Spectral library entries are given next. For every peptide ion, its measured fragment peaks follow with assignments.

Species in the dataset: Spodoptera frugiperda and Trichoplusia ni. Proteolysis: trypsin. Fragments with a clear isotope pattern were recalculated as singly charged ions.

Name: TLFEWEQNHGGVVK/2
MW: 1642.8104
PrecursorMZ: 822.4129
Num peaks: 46
120.081 38 imm. F
120.395 4
129.102 10 y1-H2O
147.112 18 y1
150.519 5
154.216 5
159.091 10 imm. W
175.120 39
187.144 100 a2
215.139 66 b2
224.224 5
246.180 8 y2
249.123 7 internal FE-CO
265.274 6
277.119 23 internal FE
316.128 6 internal EW
320.185 5
362.209 10 b3
408.930 5
418.254 6
419.260 8
439.322 6
459.293 10 y5
463.200 7 internal FEW
535.909 5
577.295 8 y10(2+)
596.350 18 y6
679.636 6
710.401 7 y7
711.385 6
813.897 6 parent-NH3(2+)
838.453 9 y8
908.404 6
949.489 7 y9-H2O
967.500 42 y9
971.388 6
1008.472 8
1136.552 8 y10-NH3
1153.559 44 y10
1154.583 28
1155.567 9
1184.523 8
1282.617 41 y11
1370.623 8
1429.692 50 y12
1431.660 9
Est. probability: 0.99

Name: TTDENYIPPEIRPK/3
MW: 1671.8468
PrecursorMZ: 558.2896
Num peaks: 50
120.081 2
136.076 5 imm. Y
147.412 4
157.133 3
178.234 3
185.128 1
190.053 1
201.124 2
217.082 5 internal TD
229.118 3
242.149 1
244.166 1 y2
255.134 4
256.137 4
298.140 1
312.155 1
330.168 1
354.705 1
355.207 3
359.120 4 internal DEN
427.183 4
438.232 1
445.195 3
457.734 1
466.744 4
502.261 5
513.268 1
513.353 4 y4
522.182 3 internal DENY
543.200 2
556.305 2
561.218 4 b5
642.395 1 y5
657.353 4
679.262 1
688.261 3
689.248 3
706.270 3 b6-H2O
707.261 4
708.399 3
724.273 8 b6
725.287 1
728.392 5
739.448 29 y6
836.501 100 y7
854.421 2
925.444 3
932.475 10
1003.521 6
1115.598 8
Est. probability: 0.99